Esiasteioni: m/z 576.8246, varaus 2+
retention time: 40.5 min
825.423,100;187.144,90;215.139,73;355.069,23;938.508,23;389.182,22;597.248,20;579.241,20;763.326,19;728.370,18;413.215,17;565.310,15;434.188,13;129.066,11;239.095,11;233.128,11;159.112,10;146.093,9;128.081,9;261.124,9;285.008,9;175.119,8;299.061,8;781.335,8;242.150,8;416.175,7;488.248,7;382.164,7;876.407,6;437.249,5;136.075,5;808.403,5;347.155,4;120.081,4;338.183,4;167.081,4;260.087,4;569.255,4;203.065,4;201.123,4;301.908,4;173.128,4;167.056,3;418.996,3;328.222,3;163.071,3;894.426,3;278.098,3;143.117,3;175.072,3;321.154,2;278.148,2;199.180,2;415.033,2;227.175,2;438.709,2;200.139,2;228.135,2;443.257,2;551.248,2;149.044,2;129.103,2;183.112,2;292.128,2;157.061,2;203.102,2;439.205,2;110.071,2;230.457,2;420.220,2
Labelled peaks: 175.12 is y1 +R, 338.18 is y2 +Y, 437.25 is y3 +V, 565.31 is y4 +Q, 728.37 is y5 +Y, 825.42 is y6 +P, 413.22 is y6++, 938.51 is y7 +L, 215.14 is b2 +TL, 328.22 is b3 +L, 321.15 is y2-NH3, 420.22 is y3-NH3, 808.40 is y6-NH3, 187.14 is a2, 199.18 is internal LL-CO, 200.14 is internal QV-CO, 227.18 is internal LL, 228.14 is internal QV, 233.13 is internal PY-CO, 261.12 is internal PY, 292.13 is internal YQ, 389.18 is internal PYQ, 488.25 is internal PYQV, 136.08 is immonium Y
Hits:
1. TLLPYQVYR, probability 0.99
Mods: none | Elemental formula: C55H85N13O14 | Monoisotopic mass: 1151.6339 Da | Matched intensity: 61%

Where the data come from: Proteins were cut into peptides with trypsin. Which instrument and fragmentation? Q Exactive and HCD.